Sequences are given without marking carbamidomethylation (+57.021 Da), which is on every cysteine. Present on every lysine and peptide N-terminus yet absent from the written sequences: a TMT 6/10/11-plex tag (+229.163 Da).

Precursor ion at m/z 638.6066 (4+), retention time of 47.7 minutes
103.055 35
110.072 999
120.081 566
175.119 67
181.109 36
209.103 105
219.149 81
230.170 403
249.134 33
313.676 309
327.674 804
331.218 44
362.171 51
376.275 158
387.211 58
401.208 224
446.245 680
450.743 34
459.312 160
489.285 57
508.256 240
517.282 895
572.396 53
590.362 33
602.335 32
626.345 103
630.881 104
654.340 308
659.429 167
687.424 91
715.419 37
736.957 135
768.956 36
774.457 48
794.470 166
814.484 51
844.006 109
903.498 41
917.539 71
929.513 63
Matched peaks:
110.072: imm. H
517.282: b3
327.674: b4++
446.245: b2
120.081: imm. F
230.170: cleaved tag
654.340: b4
508.256: b7++
401.208: b5++
659.429: y4-CH4SO
459.312: y2-CH4SO
376.275: y1
736.957: y9-CH4SO++
209.103: AH internal
626.345: a4
489.285: a3
572.396: y3-CH4SO
362.171: FVD internal
774.457: y5-CH4SO
331.218: b1
903.498: y6-CH4SO
715.419: IKED internal
181.109: AH-CO internal
768.956: y9++
450.743: b6++
602.335: KED internal
Ranking:
1. TDAHFVDVIKEDSLM(+15.99)K (high, 99%)
Elemental formula: C105[13C]12H190N23[15N]3O34S | Error: +0.0 ppm | Explained intensity: 83% | From protein: Adenylate cyclase type 9 (Adcy9, P51830) | Position in protein: 724-739 | Residues whose order the peaks leave open: V8-M15

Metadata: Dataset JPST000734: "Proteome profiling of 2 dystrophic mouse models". Origin (species): Mus musculus. Proteins were proteolysed with trypsin. Tandem mass spectra were obtained on Q Exactive by means of HCD fragmentation.